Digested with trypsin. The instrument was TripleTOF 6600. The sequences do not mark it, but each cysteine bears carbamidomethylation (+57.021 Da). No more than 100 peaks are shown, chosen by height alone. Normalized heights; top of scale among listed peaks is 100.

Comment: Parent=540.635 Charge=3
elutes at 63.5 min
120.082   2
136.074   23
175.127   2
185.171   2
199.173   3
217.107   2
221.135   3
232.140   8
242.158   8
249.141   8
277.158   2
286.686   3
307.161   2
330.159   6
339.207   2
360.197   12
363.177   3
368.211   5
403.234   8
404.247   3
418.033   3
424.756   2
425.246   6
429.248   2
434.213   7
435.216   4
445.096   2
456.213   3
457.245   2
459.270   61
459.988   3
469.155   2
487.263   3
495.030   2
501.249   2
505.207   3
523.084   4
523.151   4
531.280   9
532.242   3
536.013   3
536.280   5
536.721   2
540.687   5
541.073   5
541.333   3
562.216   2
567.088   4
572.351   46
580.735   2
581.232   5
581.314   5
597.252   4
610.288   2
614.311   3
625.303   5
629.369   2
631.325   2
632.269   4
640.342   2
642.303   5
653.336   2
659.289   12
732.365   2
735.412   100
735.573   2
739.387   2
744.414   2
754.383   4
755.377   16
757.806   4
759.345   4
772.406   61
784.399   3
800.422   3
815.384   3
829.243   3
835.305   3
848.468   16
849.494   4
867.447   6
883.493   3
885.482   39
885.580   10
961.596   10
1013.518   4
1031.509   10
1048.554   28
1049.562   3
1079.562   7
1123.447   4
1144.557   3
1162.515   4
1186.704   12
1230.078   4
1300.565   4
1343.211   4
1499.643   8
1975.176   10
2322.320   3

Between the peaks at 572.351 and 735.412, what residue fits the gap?
The interval measures 163.061 and matches tyrosine (Y), residue mass 163.063.

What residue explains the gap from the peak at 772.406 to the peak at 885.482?
The interval measures 113.076 and matches leucine or isoleucine (L/I), residue mass 113.084.

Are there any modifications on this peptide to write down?
None to report.

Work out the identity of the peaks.
232.140 y2 +GR; 360.197 y3 +Q; 459.270 y4 +V; 572.351 y5 +I; 735.412 y6 +Y; 368.211 y6(2+); 424.756 y7(2+) +L; 961.596 y8 +L; 1186.704 y10 +PQ; 629.369 y11(2+) +A; 772.406 b7; 885.482 b8 +L; 1048.554 b9 +Y; 754.383 b7-18; 755.377 b7-17; 1031.509 b9-17; 120.082 immonium F; 136.074 immonium Y; 1049.562 b9 isotope

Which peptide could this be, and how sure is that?
FTNAPQLLYIVQGR [firm]

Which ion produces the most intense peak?
The peak at m/z 735.412 is the ion y6, which here means the last 6 residues (YIVQGR), charge 1+.

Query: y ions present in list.
y2, y3, y4, y5, y6, y7, y8, y10 and y11.

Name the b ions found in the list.
b7, b8 and b9.